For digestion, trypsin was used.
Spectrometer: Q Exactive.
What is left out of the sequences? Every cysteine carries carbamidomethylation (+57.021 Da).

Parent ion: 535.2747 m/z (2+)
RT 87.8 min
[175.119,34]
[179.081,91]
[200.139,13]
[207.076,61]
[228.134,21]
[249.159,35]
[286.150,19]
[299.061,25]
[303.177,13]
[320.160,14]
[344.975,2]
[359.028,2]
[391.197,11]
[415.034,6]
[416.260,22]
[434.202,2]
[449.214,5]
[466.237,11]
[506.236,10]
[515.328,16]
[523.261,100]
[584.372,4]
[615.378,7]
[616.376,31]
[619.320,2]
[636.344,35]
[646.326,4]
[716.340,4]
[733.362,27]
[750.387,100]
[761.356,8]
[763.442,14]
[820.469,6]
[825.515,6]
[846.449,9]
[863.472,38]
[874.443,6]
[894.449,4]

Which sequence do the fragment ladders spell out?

A precursor at m/z 535.2747 with charge 2+ means a neutral mass of 1068.535 Da.

Reading from the C-terminal end, the y series starts at water plus a proton (19.018):
y1 175.119: +156.101 = R
y2 303.177: +128.058 = Q
y3 466.237: +163.060 = Y
y4 523.261: +57.024 = G
y5 636.344: +113.083 = L/I
y6 750.387: +114.043 = N
y7 863.472: +113.085 = L/I
Remaining mass between the last y ion and MH+: 206.07 = Y with the terminal +43.01

Starting from a proton (1.007), the b series reads from the N-terminus:
b1 207.076: +206.069 = Y with the terminal +43.01
b2 320.160: +113.084 = L/I
b3 434.202: +114.042 = N

This spectrum was matched to [Carbamyl]-YINIGYQR, which has a computed mass of 1068.535 Da. Note that the steps do not separate L from I.

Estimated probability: 90%
Identified fragments: 175.119: y1, 303.177: y2, 466.237: y3, 523.261: y4, 636.344: y5, 750.387: y6, 863.472: y7, 207.076: b1, 320.160: b2, 434.202: b3, 286.150: y2-NH3, 449.214: y3-NH3, 506.236: y4-NH3, 619.320: y5-NH3, 733.362: y6-NH3, 846.449: y7-NH3, 179.081: a1, 200.139: int IN-CO, 228.134: int IN